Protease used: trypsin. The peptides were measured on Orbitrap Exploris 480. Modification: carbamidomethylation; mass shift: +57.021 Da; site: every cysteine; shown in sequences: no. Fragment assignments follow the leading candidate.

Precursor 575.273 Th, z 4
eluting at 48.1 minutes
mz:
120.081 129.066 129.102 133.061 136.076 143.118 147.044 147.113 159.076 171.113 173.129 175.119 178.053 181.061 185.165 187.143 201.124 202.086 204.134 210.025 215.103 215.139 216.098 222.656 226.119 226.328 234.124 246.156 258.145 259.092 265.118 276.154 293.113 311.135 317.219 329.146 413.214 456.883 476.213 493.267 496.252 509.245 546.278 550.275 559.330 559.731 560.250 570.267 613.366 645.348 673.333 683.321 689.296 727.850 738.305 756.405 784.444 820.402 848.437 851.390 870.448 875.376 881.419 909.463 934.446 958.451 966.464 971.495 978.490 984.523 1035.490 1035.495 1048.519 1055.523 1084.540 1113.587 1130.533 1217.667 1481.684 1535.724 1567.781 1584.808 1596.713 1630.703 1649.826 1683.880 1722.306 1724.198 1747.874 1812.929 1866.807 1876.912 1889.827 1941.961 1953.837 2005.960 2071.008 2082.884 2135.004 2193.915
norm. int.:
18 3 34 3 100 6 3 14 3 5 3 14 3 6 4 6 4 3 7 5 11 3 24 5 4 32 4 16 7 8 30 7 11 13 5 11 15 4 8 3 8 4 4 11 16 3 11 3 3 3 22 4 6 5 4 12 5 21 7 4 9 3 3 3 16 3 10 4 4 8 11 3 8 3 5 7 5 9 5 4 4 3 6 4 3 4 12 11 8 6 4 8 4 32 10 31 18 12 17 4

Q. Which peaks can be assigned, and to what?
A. 175.119: y1+ | 246.156: y2+ | 848.437: y7+ | 1048.519: y9+ | 1535.724: y13+ | 550.275: y14+++ | 1747.874: y15+ | 1876.912: y16+ | 2005.960: y17+ | 2135.004: y18+ | 293.113: b2+ | 784.444: y7-CH4SO+ | 984.523: y9-CH4SO+ | 1584.808: y14-CH4SO+ | 1683.880: y15-CH4SO+ | 1812.929: y16-CH4SO+ | 1941.961: y17-CH4SO+ | 2071.008: y18-CH4SO+ | 265.118: a2+ | 136.076: Imm-Y

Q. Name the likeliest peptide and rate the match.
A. YEEEVLSREDAEGRLM[Oxidation]EAR
Probability: 99%